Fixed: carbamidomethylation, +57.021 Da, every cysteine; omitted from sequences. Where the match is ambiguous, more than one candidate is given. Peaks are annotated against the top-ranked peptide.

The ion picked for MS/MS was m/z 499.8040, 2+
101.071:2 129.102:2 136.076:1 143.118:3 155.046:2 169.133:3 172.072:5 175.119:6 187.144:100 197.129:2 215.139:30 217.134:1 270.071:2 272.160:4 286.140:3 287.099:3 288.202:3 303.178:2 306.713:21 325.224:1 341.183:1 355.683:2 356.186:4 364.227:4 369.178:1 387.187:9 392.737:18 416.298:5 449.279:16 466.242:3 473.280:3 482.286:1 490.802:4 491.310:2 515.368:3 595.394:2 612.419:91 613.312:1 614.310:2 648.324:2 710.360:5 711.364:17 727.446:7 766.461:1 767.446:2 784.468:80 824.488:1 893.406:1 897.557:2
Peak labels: y1 = 175.119, y2 = 288.202, y3 = 416.298, y4 = 515.368, y5 = 612.419, y5 2+ = 306.713, y6 = 727.446, y6 2+ = 364.227, y7 = 784.468, y7 2+ = 392.737, y8 = 897.557, y8 2+ = 449.279, b2 = 215.139, b3 = 272.160, b4 = 387.187, b8 = 824.488, y5-NH3 = 595.394, y7-H2O = 766.461, y7-NH3 = 767.446, b2-H2O = 197.129, b4-H2O = 369.178, a2 = 187.144, parent-H2O 2+ = 490.802, LGD internal = 286.140, PVK internal = 325.224, parent-H2O 2+ isotope = 491.310
Interpretation: TLGDPVKIR
Assignment confidence: confident
Modifications: none | Formula: C44H79N13O13 | Precursor mass error: +1.4 ppm | Intensity explained: 86% | Bond coverage: 8 of 8 | Order not fixed by the main ion series: none
Apparently also in the isolation window: NGDPFYAGR [z=2] - b2 = 172.072, b3 = 287.099, y3 = 303.178, y4 = 466.242, y5 = 613.312, y6 = 710.360

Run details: Sample conditions: run type: standard; material: synthetic tryptic peptide pool. The instrument was Orbitrap Fusion ETD, and the fragmentation method was HCD. Origin: chemical peptide synthesis.